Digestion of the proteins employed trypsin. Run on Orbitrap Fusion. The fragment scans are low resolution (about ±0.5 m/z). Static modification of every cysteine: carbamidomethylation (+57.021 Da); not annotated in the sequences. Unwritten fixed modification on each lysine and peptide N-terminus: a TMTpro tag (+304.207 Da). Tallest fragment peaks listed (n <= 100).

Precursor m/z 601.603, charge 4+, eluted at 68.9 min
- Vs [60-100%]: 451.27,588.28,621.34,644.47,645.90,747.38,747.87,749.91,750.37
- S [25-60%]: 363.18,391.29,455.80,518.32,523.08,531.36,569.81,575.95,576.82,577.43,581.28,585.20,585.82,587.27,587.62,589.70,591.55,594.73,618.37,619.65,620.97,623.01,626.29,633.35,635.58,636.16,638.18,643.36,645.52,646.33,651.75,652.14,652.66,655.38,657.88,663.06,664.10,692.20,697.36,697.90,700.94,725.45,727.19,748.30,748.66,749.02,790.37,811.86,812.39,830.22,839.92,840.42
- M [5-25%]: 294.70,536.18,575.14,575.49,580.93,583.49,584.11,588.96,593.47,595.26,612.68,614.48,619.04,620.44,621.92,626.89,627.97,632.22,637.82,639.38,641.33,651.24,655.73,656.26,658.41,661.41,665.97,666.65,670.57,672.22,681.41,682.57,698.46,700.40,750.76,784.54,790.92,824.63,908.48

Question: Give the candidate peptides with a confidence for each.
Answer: LLLHENQLQWVHHK 0.99

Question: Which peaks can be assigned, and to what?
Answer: y1 (451.27), y2 (588.28), y3 (725.45), y4 (824.63), y7²⁺ (626.29), y9²⁺ (747.38), y10²⁺ (811.86), b2 (531.36), b3 (644.47), b7²⁺ (576.82), b8²⁺ (633.35), b9²⁺ (697.36), b10²⁺ (790.37), b11²⁺ (839.92), b12²⁺ (908.48), b3 iso1 (645.52)

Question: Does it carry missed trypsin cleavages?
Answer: No missed cleavages.

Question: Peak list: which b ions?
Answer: b2, b3, b7, b8, b9, b10, b11 and b12.

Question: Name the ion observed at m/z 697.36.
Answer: The signal at m/z 697.36 corresponds to b9²⁺, namely the first 9 residues (LLLHENQLQ), charge 2+.